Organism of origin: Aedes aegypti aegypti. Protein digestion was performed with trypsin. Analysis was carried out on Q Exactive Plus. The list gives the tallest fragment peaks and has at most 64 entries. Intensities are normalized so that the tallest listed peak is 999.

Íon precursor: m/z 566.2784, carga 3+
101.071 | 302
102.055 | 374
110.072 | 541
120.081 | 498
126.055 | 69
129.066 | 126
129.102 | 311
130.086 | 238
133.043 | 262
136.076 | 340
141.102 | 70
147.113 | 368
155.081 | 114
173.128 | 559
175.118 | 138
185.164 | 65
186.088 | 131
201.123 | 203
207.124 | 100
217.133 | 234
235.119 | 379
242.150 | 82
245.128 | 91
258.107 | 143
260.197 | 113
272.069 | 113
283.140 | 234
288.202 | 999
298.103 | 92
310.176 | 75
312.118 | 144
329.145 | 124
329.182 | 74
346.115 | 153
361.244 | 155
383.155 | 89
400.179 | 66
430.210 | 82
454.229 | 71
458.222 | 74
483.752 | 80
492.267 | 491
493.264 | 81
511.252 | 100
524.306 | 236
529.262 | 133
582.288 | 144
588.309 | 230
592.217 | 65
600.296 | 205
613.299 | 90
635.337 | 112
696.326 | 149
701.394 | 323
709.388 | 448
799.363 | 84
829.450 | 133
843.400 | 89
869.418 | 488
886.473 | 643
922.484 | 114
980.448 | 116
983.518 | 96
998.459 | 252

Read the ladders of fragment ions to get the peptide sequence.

In neutral form, the 3+ precursor at m/z 566.2784 has a mass of 1695.813 Da.

The y series is read from the C-terminus and starts from water plus a proton (19.018):
y1 147.113: +128.095 = K
y2 260.197: +113.084 = L/I
y3 361.244: +101.047 = T
y4 524.306: +163.062 = Y
y6 709.388: +185.082 = possibly A + N, or G + Q
y7 869.418: +160.030 = C(+57.02)
y8 998.459: +129.041 = E
Delta mass, final y ion to intact peptide (MH+): 698.36 = a stretch that the mass alone does not identify

b ladder, read from the N-terminal end, beginning with a proton (1.007):
b2 201.123: +200.116 = possibly L/I + S, or T + V
b3 329.182: +128.059 = Q
b4 458.222: +129.040 = E
b5 529.262: +71.040 = A
b6 600.296: +71.034 = A

Between the cleavages of b 600.296 and y 998.459, by the precursor mass: 99.07 = V

That gives <gap 200.116>QEAAVEC[Carbamidomethyl]<gap 185.082>YTLK; these steps do not settle the rest. Mass does not tell L from I, so L stands for either.

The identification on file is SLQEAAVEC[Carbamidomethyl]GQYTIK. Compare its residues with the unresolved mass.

SL weighs 200.116, for the gap of 200.116.
GQ weighs 185.080, for the gap of 185.082.
The peptide's calculated mass is 1695.814 Da.

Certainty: firm
Fragment assignments: a2 (173.128) | y7 (869.418) | y6 (709.388) | immonium E (102.055) | y1 (147.113) | immonium Y (136.076) | y1-H2O (129.102) | immonium Q (101.071) | immonium C(cam) (133.043) | y8 (998.459) | y1-NH3 (130.086) | y4 (524.306) | b6 (600.296) | b2 (201.123) | y3 (361.244) | internal C[Carbamidomethyl]GQ (346.115) | b6-H2O (582.288) | b5 (529.262) | internal QEA (329.145) | y8-H2O (980.448) | y2 (260.197) | y5-NH3 (635.337) | b5-H2O (511.252) | internal AAV (242.150) | b4 (458.222) | b3 (329.182) | internal QEAA (400.179)